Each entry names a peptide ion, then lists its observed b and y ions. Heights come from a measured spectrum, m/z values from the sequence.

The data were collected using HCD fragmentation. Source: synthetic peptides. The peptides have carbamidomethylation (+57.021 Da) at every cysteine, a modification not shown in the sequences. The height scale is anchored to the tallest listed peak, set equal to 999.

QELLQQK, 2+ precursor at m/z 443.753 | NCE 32
147.1128 388 y1
258.1085 239 b2
258.6606 45 y4 2+
275.1714 462 y2
315.2027 104 y5 2+
371.1925 134 b3
403.2299 447 y3
484.2766 60 b4
516.3140 999 y4
629.3981 701 y5

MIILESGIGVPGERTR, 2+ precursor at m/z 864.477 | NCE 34
175.1190 400 y1
245.1318 999 b2
358.2159 599 b3
432.2677 100 y3
564.8096 500 y11 2+
629.3309 100 y12 2+
685.8730 200 y13 2+
715.3846 400 y6
742.4150 200 y14 2+
871.4744 200 y8
1041.5800 200 y10
1128.6119 300 y11
1257.6545 200 y12

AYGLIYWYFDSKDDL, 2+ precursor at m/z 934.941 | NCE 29
235.1077 280 b2
292.1292 999 b3
405.2133 659 b4
490.2508 130 y4
577.2828 330 y5
681.3607 80 b6
692.3098 260 y6
754.3665 70 b12 2+
839.3781 390 y7
867.4399 80 b7
1002.4415 450 y8
1030.5033 30 b8
1188.5208 470 y9
1351.5841 719 y10
1464.6682 300 y11
1634.7737 90 y13

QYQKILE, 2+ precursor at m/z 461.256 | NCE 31
148.0604 999 y1
261.1445 639 y2
292.1292 180 b2
374.2286 40 y3
387.7291 60 b6 2+
420.1878 50 b3
502.3235 240 y4
630.3821 170 y5
661.3668 70 b5

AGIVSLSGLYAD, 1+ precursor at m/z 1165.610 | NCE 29
242.1499 769 b3
341.2183 569 b4
428.2504 450 b5
625.2828 400 y6
685.3879 999 b8
798.4720 839 b9
825.3989 360 y8
961.5353 460 b10
1032.5724 360 b11

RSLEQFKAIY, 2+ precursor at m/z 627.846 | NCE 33
182.0812 50 y1
295.1652 80 y2
307.6665 20 b5 2+
357.2245 30 b3
445.2481 50 b7 2+
480.7667 999 b8 2+
486.2671 160 b4
494.2973 30 y4
537.3087 170 b9 2+
614.3256 340 b5
761.3940 529 b6
889.4890 310 b7
960.5261 150 b8

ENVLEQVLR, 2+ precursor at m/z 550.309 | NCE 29
175.1190 130 y1
244.0928 430 b2
288.2030 140 y2
343.1612 210 b3
379.2320 50 y6 2+
387.2714 140 y3
428.7662 20 y7 2+
456.2453 20 b4
515.3300 420 y4
644.3726 999 y5
757.4567 979 y6
856.5251 310 y7
970.5680 20 y8

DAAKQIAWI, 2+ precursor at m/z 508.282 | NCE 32
132.1019 809 y1
187.0713 240 b2
318.1812 390 y2
386.2034 100 b4
442.7349 50 b8 2+
514.2620 340 b5
627.3461 519 b6
698.3832 999 b7
829.4930 50 y7
884.4625 140 b8

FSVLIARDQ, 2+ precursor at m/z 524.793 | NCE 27
147.0764 120 y1
235.1077 250 b2
262.1034 30 y2
301.6665 20 y5 2+
334.1761 180 b3
358.2085 20 y6 2+
407.7427 40 y7 2+
418.2045 100 y3
447.2602 150 b4
451.2587 10 y8 2+
489.2416 629 y4
560.3442 20 b5
602.3256 999 y5
715.4097 919 y6
787.4825 30 b7
814.4781 370 y7
901.5101 260 y8
902.5094 140 b8